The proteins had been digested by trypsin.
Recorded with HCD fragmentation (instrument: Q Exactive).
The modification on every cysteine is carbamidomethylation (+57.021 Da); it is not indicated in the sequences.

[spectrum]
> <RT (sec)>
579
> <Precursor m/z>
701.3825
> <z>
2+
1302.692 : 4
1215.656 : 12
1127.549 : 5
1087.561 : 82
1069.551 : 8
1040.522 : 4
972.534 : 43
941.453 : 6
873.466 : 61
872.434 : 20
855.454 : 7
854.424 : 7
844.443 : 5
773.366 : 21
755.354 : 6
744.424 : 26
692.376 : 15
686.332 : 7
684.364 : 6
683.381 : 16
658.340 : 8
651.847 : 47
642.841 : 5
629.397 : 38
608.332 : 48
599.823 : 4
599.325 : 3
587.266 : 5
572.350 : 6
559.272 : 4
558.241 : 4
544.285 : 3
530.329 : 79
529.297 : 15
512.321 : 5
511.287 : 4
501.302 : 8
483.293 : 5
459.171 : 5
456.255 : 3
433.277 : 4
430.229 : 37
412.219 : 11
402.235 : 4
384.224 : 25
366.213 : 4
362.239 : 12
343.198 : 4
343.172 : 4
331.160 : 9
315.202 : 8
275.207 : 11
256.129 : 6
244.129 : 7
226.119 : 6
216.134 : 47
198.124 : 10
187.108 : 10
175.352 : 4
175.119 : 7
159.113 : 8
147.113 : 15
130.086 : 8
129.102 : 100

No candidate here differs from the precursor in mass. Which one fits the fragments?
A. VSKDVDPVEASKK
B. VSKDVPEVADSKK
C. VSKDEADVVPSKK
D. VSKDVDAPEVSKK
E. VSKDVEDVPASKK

Select E (VSKDVEDVPASKK). b and y ion matches: 18 for A, 17 for B, 16 for C, 18 for D and 24 for E.

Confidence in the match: near certain
Peak assignments:
m/z 129.102: y1-H2O
m/z 130.086: y1-NH3
m/z 147.113: y1
m/z 159.113: a2
m/z 187.108: b2
m/z 198.124: internal-SK-H2O
m/z 216.134: internal-SK
m/z 244.129: internal-KD
m/z 256.129: internal-PAS
m/z 275.207: y2
m/z 315.202: b3
m/z 331.160: internal-SKD
m/z 343.198: internal-KDV
m/z 362.239: y3
m/z 384.224: internal-PASK
m/z 402.235: a4
m/z 412.219: b4-H2O
m/z 430.229: b4
m/z 433.277: y4
m/z 459.171: internal-DVED
m/z 501.302: a5
m/z 511.287: b5-H2O
m/z 512.321: y5-H2O
m/z 529.297: b5
m/z 530.329: y5
m/z 544.285: y10(2+)
m/z 599.325: y11-H2O(2+)
m/z 599.823: y11-NH3(2+)
m/z 608.332: y11(2+)
m/z 629.397: y6
m/z 642.841: y12-H2O(2+)
m/z 651.847: y12(2+)
m/z 658.340: b6
m/z 692.376: prec-H2O(2+)
m/z 744.424: y7
m/z 755.354: b7-H2O
m/z 773.366: b7
m/z 844.443: a8
m/z 854.424: b8-H2O
m/z 855.454: y8-H2O
m/z 872.434: b8
m/z 873.466: y8
m/z 972.534: y9
m/z 1040.522: b10
m/z 1069.551: y10-H2O
m/z 1087.561: y10
m/z 1127.549: b11
m/z 1215.656: y11
m/z 1302.692: y12